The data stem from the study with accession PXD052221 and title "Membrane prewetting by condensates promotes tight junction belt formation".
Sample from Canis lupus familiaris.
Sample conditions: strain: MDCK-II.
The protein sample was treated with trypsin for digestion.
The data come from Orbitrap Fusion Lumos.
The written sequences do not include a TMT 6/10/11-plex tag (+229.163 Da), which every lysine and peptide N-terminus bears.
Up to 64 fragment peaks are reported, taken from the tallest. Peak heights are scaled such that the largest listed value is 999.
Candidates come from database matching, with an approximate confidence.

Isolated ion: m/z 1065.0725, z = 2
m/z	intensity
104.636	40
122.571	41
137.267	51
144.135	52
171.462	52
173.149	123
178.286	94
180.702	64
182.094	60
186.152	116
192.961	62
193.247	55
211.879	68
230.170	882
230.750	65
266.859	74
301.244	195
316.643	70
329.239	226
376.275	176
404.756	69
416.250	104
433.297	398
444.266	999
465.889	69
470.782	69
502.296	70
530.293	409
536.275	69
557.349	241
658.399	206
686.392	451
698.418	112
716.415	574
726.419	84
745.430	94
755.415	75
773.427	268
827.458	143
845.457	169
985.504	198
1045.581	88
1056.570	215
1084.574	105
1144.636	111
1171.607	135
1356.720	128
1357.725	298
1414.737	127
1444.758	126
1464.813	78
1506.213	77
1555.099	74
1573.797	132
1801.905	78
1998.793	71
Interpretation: VDIESPDVSLEGPEGK
Confidence in the match: 99%
Could also be: -
Modifications: only the fixed ones; Precursor error: -0.0 ppm; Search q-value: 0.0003; Measured neutral mass: 2128.130 Da
Peak labels:
104.636	40	unassigned
122.571	41	unassigned
137.267	51	unassigned
144.135	52	unassigned
171.462	52	unassigned
173.149	123	unassigned
178.286	94	unassigned
180.702	64	unassigned
182.094	60	unassigned
186.152	116	unassigned
192.961	62	unassigned
193.247	55	unassigned
211.879	68	unassigned
230.170	882	tag ion
230.750	65	unassigned
266.859	74	unassigned
301.244	195	a1+
316.643	70	unassigned
329.239	226	b1+
376.275	176	y1+
404.756	69	unassigned
416.250	104	unassigned
433.297	398	y2+
444.266	999	b2+
465.889	69	unassigned
470.782	69	unassigned
502.296	70	unassigned
530.293	409	unassigned
536.275	69	unassigned
557.349	241	b3+
658.399	206	a4+
686.392	451	b4+
698.418	112	unassigned
716.415	574	y5+
726.419	84	unassigned
745.430	94	a5+
755.415	75	b5-H2O+
773.427	268	b5+
827.458	143	unassigned
845.457	169	y6+
985.504	198	b7+
1045.581	88	y8+
1056.570	215	unassigned
1084.574	105	b8+
1144.636	111	y9+
1171.607	135	b9+
1356.720	128	y11+
1357.725	298	unassigned
1414.737	127	unassigned
1444.758	126	unassigned
1464.813	78	unassigned
1506.213	77	unassigned
1555.099	74	unassigned
1573.797	132	unassigned
1801.905	78	unassigned
1998.793	71	unassigned